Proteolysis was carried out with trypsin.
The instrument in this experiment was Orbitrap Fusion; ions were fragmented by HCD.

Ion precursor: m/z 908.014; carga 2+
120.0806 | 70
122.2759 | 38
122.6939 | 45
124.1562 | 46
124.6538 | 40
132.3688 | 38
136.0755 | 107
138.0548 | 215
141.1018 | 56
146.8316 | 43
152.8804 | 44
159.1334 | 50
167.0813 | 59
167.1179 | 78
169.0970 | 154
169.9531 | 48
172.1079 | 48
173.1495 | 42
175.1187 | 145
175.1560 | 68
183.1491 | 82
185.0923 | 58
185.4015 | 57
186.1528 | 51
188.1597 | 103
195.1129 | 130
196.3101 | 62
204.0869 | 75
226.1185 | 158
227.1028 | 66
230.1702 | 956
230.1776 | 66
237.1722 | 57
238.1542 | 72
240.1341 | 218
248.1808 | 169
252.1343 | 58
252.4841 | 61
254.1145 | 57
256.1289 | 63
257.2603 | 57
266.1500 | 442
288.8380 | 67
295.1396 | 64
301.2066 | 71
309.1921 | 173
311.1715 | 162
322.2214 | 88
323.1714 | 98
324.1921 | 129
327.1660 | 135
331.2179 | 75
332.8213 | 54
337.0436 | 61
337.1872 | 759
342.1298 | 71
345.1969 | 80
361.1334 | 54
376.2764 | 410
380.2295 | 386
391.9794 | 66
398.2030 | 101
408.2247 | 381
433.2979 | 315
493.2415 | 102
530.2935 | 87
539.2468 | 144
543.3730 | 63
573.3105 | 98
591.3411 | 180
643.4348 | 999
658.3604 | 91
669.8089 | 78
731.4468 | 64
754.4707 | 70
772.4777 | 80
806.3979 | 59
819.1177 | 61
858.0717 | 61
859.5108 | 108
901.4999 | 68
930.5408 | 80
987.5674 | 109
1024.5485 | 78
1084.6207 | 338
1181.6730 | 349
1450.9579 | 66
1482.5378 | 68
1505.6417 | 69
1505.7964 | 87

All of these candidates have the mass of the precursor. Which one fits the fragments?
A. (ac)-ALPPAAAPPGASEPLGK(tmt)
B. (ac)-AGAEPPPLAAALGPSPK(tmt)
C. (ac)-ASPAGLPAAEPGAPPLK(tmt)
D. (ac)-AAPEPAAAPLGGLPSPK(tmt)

A - (ac)-ALPPAAAPPGASEPLGK(tmt).

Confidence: 99%
Ions assigned:
y4+	643.4348
intact tag	230.1702
int. PPAA	337.1872
int. PPA	266.1500
y1+	376.2764
int. PPAAA	408.2247
y10+	1181.6730
y9+	1084.6207
y2+	433.2979
int. PAA	240.1341
y10++	591.3411
int. PAAA	311.1715
int. PGA	226.1185
int. PPGASE	539.2468
b3+	324.1921
y8+	987.5674
y6+	859.5108
int. APPG	323.1714
y5+	772.4777
y7+	930.5408
y5-H2O+	754.4707
int. PPG	252.1343